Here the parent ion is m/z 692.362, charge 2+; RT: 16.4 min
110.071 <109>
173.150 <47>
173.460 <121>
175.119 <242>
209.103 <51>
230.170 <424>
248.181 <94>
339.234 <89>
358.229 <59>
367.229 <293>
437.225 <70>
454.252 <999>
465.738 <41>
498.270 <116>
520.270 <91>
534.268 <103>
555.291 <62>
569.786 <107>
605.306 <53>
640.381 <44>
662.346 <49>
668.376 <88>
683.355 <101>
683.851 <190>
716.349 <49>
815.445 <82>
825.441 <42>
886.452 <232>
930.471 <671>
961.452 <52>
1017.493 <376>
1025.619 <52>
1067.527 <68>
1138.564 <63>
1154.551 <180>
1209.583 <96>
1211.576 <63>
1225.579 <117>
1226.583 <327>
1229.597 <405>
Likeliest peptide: [TMT6plex]-HMGLFDHAAR (0.99)
Mods: a TMT 6/10/11-plex tag on the N-terminus
Matched intensity: 72%
Bond coverage: 9 of 9
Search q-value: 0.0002
Source protein: Isocitrate dehydrogenase [NAD] subunit alpha, mitochondrial (IDH3A, P50213)
Protein's organism: Homo sapiens
Order not fixed by the main ion series: none
Peak labels: 175.12 = y1, 454.25 = y4, 716.35 = y6, 886.45 = y8, 1017.49 = y9, 367.23 = b1, 498.27 = b2, 555.29 = b3, 668.38 = b4, 815.45 = b5, 930.47 = b6, 465.74 = b6++, 1067.53 = b7, 534.27 = b7++, 1138.56 = b8, 569.79 = b8++, 605.31 = b9++, 437.23 = y4-NH3, 339.23 = a1, 640.38 = a4, 683.36 = precursor-H2O++, 683.85 = precursor-NH3++, 209.10 = internal HA, 110.07 = imm H, 230.17 = tag ion

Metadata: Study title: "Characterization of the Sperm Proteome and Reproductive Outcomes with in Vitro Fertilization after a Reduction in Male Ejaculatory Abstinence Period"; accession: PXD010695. Species sampled: Homo sapiens. Conditions of this sample: material: sperm from semen; clinical group: normal. Proteins were subjected to digestion with trypsin. MS/MS on Orbitrap Fusion, fragmentation by HCD.